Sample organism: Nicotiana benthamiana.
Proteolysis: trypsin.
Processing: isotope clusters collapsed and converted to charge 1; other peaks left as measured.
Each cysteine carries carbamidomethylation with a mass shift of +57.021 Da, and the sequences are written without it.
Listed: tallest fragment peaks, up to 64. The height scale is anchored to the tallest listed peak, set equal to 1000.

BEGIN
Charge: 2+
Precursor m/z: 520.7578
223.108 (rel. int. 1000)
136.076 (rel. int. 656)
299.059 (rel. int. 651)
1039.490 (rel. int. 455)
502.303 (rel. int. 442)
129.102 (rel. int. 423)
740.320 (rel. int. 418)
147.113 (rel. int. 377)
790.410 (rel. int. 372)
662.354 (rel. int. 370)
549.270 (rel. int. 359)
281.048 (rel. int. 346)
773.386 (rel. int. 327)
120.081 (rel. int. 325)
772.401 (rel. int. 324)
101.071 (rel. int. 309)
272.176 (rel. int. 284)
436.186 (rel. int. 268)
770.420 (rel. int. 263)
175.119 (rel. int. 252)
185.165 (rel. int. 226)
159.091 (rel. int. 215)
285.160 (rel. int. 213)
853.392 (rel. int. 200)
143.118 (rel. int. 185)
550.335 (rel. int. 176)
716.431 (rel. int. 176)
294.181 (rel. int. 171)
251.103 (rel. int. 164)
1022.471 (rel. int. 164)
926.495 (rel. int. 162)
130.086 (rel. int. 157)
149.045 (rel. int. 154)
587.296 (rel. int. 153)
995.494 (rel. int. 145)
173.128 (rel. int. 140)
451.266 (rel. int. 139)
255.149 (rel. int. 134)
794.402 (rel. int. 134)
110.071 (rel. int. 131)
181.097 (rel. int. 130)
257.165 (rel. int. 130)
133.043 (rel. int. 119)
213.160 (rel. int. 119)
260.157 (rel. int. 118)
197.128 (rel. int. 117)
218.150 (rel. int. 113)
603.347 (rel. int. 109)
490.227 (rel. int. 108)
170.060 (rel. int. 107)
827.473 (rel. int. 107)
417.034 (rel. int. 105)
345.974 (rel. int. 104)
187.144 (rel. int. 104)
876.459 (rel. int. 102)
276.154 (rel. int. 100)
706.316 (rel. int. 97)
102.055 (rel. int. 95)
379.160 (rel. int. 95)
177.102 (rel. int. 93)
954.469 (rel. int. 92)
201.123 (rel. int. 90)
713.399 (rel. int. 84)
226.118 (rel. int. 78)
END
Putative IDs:
- SYQLLCEK, 50%
- SYQILCEK, 50%
Leucine and isoleucine cannot be told apart here.
Precursor neutral mass: 1039.501 Da
Fragment matches under the best match: 101.071 -> Imm-Q | 102.055 -> Imm-E | 129.102 -> y_1-H2O | 130.086 -> y_1-NH3 | 133.043 -> Imm-C(cam) | 136.076 -> Imm-Y | 147.113 -> y_1 | 223.108 -> a_2 | 251.103 -> b_2 | 276.154 -> y_2 | 379.160 -> b_3 | 436.186 -> y_3 | 549.270 -> y_4 | 662.354 -> y_5 | 772.401 -> y_6-H2O | 773.386 -> y_6-NH3 | 790.410 -> y_6